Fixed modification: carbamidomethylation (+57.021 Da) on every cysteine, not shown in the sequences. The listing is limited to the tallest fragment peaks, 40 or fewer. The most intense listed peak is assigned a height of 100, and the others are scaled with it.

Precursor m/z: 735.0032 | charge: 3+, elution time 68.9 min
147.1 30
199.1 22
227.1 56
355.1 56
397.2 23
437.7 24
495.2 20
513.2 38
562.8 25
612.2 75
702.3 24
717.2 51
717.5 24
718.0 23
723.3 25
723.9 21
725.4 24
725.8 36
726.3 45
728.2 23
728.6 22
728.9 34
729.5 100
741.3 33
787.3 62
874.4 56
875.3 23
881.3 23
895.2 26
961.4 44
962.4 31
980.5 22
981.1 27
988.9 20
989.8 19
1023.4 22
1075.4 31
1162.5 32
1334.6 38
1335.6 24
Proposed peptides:
1. PEQSAVEQGDSNSSFNEHLK - firm
PTMs: none
Chemical formula: C91H139N27O37
Calculated mass: 2201.9825 Da
Precursor error: +2.4 ppm
Matched intensity: 60%
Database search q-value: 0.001
Measured neutral mass: 2201.988 Da
Termini: one end was not made by the enzyme
Interpreted peaks: 147.1 = y1; 199.1 = a2 or y3 2+; 227.1 = b2; 355.1 = b3; 397.2 = y3; 437.7 = y7 2+; 495.2 = b5-H2O; 513.2 = b5; 612.2 = b6; 728.9 = p-H2O 3+; 741.3 = b7; 787.3 = y6; 874.4 = y7; 875.3 = y7 13C; 881.3 = y16 2+; 961.4 = y8; 962.4 = y8 13C; 988.9 = y18 2+; 1023.4 = b10-H2O; 1075.4 = y9; 1162.5 = y10; 1334.6 = y12; 1335.6 = y12 13C

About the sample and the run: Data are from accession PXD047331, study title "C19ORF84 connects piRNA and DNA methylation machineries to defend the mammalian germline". Source species: Mus musculus. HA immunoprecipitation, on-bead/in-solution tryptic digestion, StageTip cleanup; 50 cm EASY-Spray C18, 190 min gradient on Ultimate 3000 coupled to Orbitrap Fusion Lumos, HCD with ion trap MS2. The proteins had been digested by trypsin. Spectra were acquired by HCD fragmentation; the instrument was Orbitrap Fusion Lumos. Expect fragment mass errors of up to 0.5 m/z.